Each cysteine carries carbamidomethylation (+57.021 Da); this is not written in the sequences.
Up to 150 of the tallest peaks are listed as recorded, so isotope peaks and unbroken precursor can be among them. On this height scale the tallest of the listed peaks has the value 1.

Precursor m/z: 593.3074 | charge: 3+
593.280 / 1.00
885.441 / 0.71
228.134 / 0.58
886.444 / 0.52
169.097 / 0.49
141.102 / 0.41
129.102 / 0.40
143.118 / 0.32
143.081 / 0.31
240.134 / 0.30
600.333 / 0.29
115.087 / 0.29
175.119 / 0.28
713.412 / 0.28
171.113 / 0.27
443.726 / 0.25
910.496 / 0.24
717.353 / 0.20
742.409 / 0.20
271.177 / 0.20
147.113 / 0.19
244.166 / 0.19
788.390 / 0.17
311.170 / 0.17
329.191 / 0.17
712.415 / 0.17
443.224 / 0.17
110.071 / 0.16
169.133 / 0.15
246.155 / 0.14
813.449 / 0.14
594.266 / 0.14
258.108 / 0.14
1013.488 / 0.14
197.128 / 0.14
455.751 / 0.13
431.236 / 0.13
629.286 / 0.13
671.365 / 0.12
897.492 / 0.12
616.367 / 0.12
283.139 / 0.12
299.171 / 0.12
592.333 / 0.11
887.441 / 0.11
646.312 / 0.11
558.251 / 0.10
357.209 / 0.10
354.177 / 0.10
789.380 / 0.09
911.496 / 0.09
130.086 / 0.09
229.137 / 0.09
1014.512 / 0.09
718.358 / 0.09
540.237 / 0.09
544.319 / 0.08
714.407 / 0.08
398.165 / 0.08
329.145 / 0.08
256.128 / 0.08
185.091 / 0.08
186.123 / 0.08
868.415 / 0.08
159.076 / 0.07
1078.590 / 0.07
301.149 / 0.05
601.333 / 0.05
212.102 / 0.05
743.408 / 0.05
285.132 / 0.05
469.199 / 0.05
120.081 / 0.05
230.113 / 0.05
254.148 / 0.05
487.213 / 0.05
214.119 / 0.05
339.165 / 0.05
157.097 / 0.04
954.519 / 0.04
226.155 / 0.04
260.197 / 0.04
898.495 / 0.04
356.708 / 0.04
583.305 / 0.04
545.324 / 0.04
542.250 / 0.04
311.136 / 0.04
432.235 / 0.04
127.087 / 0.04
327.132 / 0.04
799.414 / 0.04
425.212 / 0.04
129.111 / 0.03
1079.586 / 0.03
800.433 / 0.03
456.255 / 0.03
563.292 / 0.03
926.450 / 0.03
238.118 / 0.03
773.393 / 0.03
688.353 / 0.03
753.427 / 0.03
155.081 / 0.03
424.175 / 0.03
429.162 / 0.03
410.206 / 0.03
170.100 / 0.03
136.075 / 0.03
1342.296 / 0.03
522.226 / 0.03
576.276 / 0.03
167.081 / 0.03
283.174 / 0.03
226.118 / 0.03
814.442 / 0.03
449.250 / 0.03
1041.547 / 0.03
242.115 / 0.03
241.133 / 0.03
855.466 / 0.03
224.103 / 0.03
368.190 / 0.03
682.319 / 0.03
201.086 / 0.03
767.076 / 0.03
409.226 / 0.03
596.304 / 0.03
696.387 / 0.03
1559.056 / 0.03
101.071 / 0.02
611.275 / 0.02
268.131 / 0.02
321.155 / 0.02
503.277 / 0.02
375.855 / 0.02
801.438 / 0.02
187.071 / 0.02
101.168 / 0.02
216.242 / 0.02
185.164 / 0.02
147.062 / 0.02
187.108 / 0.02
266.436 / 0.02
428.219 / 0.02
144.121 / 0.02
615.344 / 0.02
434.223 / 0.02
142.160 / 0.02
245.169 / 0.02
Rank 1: AADASAAAAPAPAAAPTSAPK 99%
Modified residues: none
Elemental formula: C76H124N22O27
Error: -0.1 ppm
Matched intensity: 30%
Bonds covered: 15 of 20
From protein: Histone H1 (hH1, Q8J0U2)
Location: 10-30
Species: Neurospora crassa
Order taken from the database: S5-A6, P10-A11, T17-A19
Ion assignments: 147.113 (y1+) | 244.166 (y2+) | 503.277 (y5+) | 600.333 (y6+) | 671.365 (y7+) | 742.409 (y8+) | 813.449 (y9+) | 910.496 (y10+) | 455.751 (y10++) | 1078.590 (y12+) | 143.081 (b2+) | 258.108 (b3+) | 329.145 (b4+) | 487.213 (b6+) | 558.251 (b7+) | 629.286 (b8+) | 868.415 (b11+) | 129.102 (y1-H2O+) | 130.086 (y1-NH3+) | 226.155 (y2-H2O+) | 583.305 (y6-NH3+) | 311.136 (b4-H2O+) | 398.165 (b5-H2O+) | 469.199 (b6-H2O+) | 540.237 (b7-H2O+) | 611.275 (b8-H2O+) | 682.319 (b9-H2O+) | 115.087 (a2+) | 230.113 (a3+) | 301.149 (a4+) | 214.119 (int(AAA)) | 238.118 (int(SAP-H2O)) | 240.134 (int(AAP)) | 256.128 (int(SAP)) | 311.170 (int(AAAP)) | 245.169 (y2+ M+1) | 456.255 (y10++ M+1) | 601.333 (y6+ M+1) | 743.408 (y8+ M+1) | 911.496 (y10+ M+1) | 1079.586 (y12+ M+1)

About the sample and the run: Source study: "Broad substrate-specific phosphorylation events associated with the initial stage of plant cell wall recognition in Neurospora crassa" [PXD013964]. The sample was taken from Neurospora crassa. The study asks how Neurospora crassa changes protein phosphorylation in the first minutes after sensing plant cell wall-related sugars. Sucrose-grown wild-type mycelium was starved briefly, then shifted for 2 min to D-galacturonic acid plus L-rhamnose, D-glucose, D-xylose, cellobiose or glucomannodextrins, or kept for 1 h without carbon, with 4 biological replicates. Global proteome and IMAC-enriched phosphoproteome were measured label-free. The sample: strain: FGSC 2489; genotype: wild type; medium: Vogel's salts, pre-grown on 2% sucrose; treatment: glucomannodextrins; dose: 2 mM; time: 2 minute. Digestion of the proteins employed trypsin. For these measurements the instrument was Q Exactive.